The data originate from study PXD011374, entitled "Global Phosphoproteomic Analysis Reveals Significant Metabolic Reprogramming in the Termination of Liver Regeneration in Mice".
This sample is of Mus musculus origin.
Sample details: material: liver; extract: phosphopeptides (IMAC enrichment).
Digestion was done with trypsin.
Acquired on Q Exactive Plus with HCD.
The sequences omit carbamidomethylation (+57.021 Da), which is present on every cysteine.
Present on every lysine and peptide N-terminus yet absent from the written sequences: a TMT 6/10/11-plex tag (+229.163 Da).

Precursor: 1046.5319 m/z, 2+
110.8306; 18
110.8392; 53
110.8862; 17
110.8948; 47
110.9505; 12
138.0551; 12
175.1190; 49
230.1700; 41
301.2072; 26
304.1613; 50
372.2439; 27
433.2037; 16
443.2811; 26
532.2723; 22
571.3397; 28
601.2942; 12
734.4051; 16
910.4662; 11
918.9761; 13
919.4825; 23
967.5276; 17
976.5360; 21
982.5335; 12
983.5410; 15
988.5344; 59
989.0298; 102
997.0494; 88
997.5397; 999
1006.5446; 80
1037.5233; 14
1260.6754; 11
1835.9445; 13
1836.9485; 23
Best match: AAAQYSSQKS[+79.9663]VEER
Reliability: leaning
Other contenders: AAAQYS[+79.9663]SQKSVEER [doubtful]; AAAQYSS[+79.9663]QKSVEER [doubtful]
Localization is not certain.
Source protein: Plakophilin-2 (Pkp2, Q9CQ73)
Taxon: Mus musculus
Neutral mass: 2091.049 Da
Fragment matches (best match): parent-H3PO4^2 (997.5397), y2 (304.1613), y1 (175.1190), intact tag (230.1700), b4 (571.3397), b2 (372.2439), b1 (301.2072), b3 (443.2811), y4 (532.2723), b5 (734.4051), y3 (433.2037), parent-H2O^2 (1037.5233), y5-H3PO4 (601.2942), y9-H3PO4 (1260.6754)